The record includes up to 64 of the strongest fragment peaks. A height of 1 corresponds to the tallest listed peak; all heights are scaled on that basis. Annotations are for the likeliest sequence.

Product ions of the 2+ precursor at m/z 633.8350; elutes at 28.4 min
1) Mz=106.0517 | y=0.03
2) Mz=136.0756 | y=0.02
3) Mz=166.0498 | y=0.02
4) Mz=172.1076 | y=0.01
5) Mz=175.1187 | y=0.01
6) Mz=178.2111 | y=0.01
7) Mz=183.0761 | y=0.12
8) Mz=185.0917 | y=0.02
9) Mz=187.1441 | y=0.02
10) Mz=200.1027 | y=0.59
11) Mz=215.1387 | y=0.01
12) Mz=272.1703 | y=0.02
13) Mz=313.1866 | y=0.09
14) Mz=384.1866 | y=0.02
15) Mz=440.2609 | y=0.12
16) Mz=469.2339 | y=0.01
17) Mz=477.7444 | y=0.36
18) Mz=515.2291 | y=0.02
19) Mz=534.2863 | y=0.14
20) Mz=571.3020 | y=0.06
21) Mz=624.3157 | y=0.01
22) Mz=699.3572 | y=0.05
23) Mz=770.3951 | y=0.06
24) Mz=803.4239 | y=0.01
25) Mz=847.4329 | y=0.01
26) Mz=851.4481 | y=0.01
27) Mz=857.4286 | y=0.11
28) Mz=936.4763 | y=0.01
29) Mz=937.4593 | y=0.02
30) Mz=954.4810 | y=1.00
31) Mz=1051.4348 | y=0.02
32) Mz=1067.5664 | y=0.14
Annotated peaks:
ion	m/z
y1+ +R	175.1187
y2+ +P	272.1703
y4+ +PA	440.2609
y5+ +M	571.3020
y6+ +Q	699.3572
y7+ +A	770.3951
y8+ +S	857.4286
y9+ +P	954.4810
y9++	477.7444
y10+ +L	1067.5664
y10++	534.2863
b2+ +AQ	200.1027
b3+ +L	313.1866
y9-H2O+	936.4763
y9-NH3+	937.4593
y9-NH3++	469.2339
b2-NH3+	183.0761
a2+	172.1076
int. PS	185.0917
int. PSAQ	384.1866
int. PSAQM	515.2291
Call: AQLPSAQMPAPR 0.99
Mods: none | Calculated mass: 1265.6550 Da | Precursor error: +0.3 ppm | Intensity explained: 95% | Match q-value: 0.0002 | Precursor neutral mass: 1265.655 Da | Residues whose order the peaks leave open: A1-Q2, P9-A10

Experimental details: Fragmentation by HCD; spectra measured on Orbitrap Fusion ETD. Origin: chemical peptide synthesis.